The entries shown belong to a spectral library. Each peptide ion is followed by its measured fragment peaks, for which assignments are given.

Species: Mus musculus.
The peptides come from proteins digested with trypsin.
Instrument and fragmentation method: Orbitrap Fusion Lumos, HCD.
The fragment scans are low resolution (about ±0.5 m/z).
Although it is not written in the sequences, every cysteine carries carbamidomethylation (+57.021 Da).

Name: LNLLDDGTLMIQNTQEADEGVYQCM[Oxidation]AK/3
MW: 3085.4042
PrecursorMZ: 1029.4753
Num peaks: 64
129.12 15
131.08 23
147.06 100 y1
149.00 13
200.12 13 a2 or y2-H2O
203.17 15
228.14 79 b2
229.21 18
230.17 16
243.16 16
296.08 13
302.13 13
326.06 13
327.20 13
341.19 61 b3
342.18 19
344.08 17
359.08 13
365.14 14 y3
371.15 14
409.22 26
437.24 17 b4-NH3
454.25 15 b4
455.15 13
456.12 15
461.20 15
525.16 48 y4
526.17 17 y4 13C
569.25 16 b5
571.16 13
572.36 14
589.20 19
615.25 16
633.16 13
636.14 19
653.19 30 y5
654.17 22
684.26 16 b6
711.25 14
712.22 14
728.10 14
729.22 15
746.33 15
752.27 46
753.26 32
807.36 18
816.28 95 y6
817.25 55 y6 13C
818.28 18
824.33 26 b8-H2O
825.28 18 b8-H2O 13C
826.25 14
842.38 16 b8
843.29 14
908.41 31
909.32 16
915.38 14 y7
935.87 13
937.47 18 b9-H2O
955.45 21 b9
956.37 24
972.40 37 y8
973.32 31
974.35 18
Match probability: 0.99

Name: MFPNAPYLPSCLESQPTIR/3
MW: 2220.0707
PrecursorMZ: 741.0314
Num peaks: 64
120.08 12 imm F
133.03 14
136.08 13 imm Y
147.10 20
149.06 19
175.13 25 y1
185.08 18
206.12 12
212.09 19
221.08 14
236.15 13
243.46 17
251.06 41 a2
261.12 19
279.08 17 b2
281.03 32
283.10 42
298.99 40
327.10 20
341.02 12
345.14 17
355.05 12
358.98 18
374.14 22
415.03 22
429.13 12
430.22 19
458.20 14
468.08 12
486.28 100 y4
487.25 43 y4 13C
543.22 27 b5-H2O or y9-H2O++
544.14 19
559.30 12
561.23 26 b5
562.24 15
587.16 20
611.27 11
614.30 23 y5
615.26 12 y5 13C
628.20 24
629.30 15
635.65 20
639.28 16
644.53 68 y11++
645.38 39
656.28 43
657.26 29
658.17 14
701.25 95 y6
702.26 48 y6 13C
703.33 15
723.16 13
724.30 16
792.37 12
821.28 11 b7
822.25 20
830.39 80 y7
831.44 59
832.40 17
934.39 23 b8
935.41 23
943.45 33 y8
944.41 24 y8 13C
Match probability: 0.99

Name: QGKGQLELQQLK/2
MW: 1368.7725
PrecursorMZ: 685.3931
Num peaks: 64
129.15 18 y1-H2O
130.09 5
147.17 10 y1
168.11 3 b2-H2O
186.14 5 b2
242.15 4 y2-H2O
260.15 7 y2
296.17 5 b3-H2O
297.14 3
353.14 3 b4-H2O
354.17 5 b4-NH3
370.16 5
371.20 8
388.30 6 y3
428.10 2
464.17 3
465.23 3
481.20 3 b5-H2O
482.32 7 b5-NH3
483.37 3
499.24 5
500.26 3
516.26 6 y4
546.88 4
547.59 3
548.58 3
556.01 3
567.35 4
579.15 3
584.33 3
592.68 6
593.29 8
594.29 4
595.28 6 b6-NH3
612.36 7
613.37 3
621.29 4
621.90 4
629.39 9 y5
630.29 4 y5 13C
667.63 10
668.33 7
668.93 8
676.27 38 prec-H2O++
676.96 100
678.28 4
679.31 3
723.31 3 b7-H2O
724.29 4 b7-NH3
758.40 11 y6
759.42 3 y6 13C
793.30 4
794.27 6
795.33 3
836.45 3 b8-H2O
837.39 4 b8-NH3
854.40 3
855.38 7
871.44 11 y7
872.51 5 y7 13C
907.40 4
965.48 3 b9-NH3
982.47 3
1056.53 4 y9
Match probability: 0.99

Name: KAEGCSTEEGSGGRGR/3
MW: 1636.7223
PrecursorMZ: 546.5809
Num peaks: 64
129.12 24
175.09 4 y1
183.03 3
200.18 3 b2
297.13 5
303.11 3
319.21 14
323.71 6
329.21 3 b3
351.20 3
388.35 9 y3 or y8++
395.39 3
408.22 3
415.52 3
418.09 3
425.27 3
427.14 3
439.39 7
440.26 3
442.39 3
444.81 3
448.78 3
456.26 3
458.89 3
464.73 4
468.45 3
483.17 4
485.24 4
496.03 3
500.15 4
501.26 3
502.15 5
503.16 4
506.13 3
510.33 3
511.22 3
514.33 8
515.36 5
518.20 4
521.13 15
528.21 9 b5-H2O
529.20 17 b5-NH3
530.27 4 b5-NH3 13C
535.00 3
538.07 5
539.02 3
540.93 42 prec-H2O+++
541.59 15
581.44 11
624.37 4
626.77 4
629.27 4
646.38 3
655.45 38 y13++
660.28 3
710.99 10 y14-H2O++
719.83 44 y14++
720.59 21
741.54 3
746.61 5
755.51 100 y15++
756.48 12
760.41 5
781.56 3
Match probability: 0.99